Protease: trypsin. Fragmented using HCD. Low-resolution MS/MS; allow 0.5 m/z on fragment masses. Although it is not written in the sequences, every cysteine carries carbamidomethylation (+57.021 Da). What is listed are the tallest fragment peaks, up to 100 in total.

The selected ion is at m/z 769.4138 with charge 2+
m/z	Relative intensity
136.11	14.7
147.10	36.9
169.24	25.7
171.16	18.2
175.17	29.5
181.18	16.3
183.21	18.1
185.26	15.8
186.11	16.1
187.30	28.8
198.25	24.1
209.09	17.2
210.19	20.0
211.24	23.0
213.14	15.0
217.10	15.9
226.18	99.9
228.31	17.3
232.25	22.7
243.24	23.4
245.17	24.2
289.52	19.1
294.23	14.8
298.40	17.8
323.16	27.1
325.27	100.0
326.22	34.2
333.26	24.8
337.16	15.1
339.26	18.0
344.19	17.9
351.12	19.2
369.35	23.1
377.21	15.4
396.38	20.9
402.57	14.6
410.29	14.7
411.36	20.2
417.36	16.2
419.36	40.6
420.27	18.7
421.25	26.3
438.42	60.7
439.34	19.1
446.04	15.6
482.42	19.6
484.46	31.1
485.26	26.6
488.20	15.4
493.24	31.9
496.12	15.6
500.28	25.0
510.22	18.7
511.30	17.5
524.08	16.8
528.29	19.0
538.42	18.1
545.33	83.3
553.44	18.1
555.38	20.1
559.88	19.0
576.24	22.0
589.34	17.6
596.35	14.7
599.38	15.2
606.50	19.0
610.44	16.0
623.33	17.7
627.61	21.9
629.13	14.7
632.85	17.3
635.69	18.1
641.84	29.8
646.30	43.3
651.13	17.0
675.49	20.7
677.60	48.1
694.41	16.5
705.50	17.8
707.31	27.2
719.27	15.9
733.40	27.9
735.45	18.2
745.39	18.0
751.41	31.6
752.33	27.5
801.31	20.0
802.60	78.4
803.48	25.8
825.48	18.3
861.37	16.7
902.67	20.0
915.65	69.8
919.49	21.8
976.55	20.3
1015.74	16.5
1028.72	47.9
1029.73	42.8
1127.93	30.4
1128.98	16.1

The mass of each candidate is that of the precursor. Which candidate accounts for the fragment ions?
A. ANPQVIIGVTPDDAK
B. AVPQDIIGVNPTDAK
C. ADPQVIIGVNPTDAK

Choose A, ANPQVIIGVTPDDAK. Matched b and y ions: 14 for A, 8 for B and 7 for C.

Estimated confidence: 0.99
Peaks accounted for: y1 at 147.10; y3 at 333.26; y5 at 545.33; y6 at 646.30; y7 at 745.39; y8 at 802.60; y9 at 915.65; y10 at 1028.72; y11 at 1127.93; b2 at 186.11; b4 at 411.36; b5 at 510.22; b6 at 623.33; b2-NH3 at 169.24; b5-NH3 at 493.24; b6-NH3 at 606.50; a5 at 482.42; y8 iso1 at 803.48; y11 iso1 at 1128.98